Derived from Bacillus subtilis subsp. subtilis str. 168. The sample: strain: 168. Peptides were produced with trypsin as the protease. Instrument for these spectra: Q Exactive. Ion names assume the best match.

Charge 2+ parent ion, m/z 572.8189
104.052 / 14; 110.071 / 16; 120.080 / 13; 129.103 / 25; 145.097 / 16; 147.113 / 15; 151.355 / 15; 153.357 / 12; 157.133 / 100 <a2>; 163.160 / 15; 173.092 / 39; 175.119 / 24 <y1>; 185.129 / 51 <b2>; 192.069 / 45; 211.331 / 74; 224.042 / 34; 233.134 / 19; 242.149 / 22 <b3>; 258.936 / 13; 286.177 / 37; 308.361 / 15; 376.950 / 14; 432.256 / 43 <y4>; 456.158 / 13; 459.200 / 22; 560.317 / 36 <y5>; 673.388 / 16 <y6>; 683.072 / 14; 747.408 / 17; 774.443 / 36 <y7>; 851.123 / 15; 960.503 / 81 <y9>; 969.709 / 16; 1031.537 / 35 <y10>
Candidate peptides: {"LAGETIQSIGR": 0.99}
PTMs: none
Molecular formula: C48H85N15O17
Explained intensity: 46%
Bond coverage: 8 of 10
Precursor neutral mass: 1143.623 Da
Order not fixed by the main ion series: S8-G10